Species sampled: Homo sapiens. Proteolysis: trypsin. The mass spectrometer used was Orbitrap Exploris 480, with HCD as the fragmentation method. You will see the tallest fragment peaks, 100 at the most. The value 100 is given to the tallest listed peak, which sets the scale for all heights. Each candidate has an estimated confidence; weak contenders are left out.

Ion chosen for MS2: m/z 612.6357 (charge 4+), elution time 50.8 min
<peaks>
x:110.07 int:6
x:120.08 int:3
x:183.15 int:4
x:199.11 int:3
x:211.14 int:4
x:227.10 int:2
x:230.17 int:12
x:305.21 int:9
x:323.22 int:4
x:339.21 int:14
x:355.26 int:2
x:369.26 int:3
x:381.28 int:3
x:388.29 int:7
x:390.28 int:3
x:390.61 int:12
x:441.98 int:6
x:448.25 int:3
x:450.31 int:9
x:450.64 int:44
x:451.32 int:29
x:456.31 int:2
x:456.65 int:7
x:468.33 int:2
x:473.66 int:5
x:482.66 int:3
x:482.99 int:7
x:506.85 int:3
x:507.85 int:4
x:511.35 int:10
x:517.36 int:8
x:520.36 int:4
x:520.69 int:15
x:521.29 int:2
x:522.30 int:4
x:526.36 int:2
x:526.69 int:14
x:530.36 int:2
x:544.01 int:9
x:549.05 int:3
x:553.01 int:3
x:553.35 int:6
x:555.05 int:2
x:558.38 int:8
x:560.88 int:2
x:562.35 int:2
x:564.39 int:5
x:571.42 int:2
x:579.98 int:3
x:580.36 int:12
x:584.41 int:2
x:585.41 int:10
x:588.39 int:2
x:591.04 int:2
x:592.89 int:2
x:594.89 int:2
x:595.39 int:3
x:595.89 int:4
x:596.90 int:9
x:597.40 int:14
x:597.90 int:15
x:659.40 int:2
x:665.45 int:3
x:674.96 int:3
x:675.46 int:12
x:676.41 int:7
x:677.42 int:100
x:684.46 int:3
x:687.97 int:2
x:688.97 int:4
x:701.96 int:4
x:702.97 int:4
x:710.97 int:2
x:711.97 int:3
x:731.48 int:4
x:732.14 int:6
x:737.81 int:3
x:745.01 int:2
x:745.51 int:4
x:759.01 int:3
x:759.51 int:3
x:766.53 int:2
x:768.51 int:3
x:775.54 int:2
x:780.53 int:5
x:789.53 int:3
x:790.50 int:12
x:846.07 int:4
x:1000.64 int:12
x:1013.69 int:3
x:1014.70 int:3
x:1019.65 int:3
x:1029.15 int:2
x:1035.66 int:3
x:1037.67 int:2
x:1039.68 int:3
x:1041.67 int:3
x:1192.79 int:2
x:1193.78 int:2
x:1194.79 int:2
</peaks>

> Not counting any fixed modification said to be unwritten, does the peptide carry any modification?
Yes. On the peptide: a TMTpro tag on the N-terminus, a TMTpro tag on K1, a TMTpro tag on K2, phosphorylation on T4 and a TMTpro tag on K10.

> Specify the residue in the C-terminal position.
K = lysine.

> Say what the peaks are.
whole tag 305.21
y3++ 339.21
b1++ 369.26
b2+++ 390.61
y1 451.32
b6+++ 553.35
y2-H2O 562.35
y2 580.36
b2++ 585.41
b7+++ 591.04
y3-H2O 659.40
b4-H3PO4++ 675.46
y3 677.42
b6-H3PO4++ 780.53
y4 790.50
y6 1000.64

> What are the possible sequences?
#1 (tmtpro)-K(tmtpro)K(tmtpro)PT(ph)PIIPEK(tmtpro), confident, 99%

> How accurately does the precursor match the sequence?
The computed m/z is 612.6340; the error is therefore +2.7 ppm.

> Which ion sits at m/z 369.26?
The annotation at m/z 369.26 is b1++, which stands for the first residue (K), charge 2+.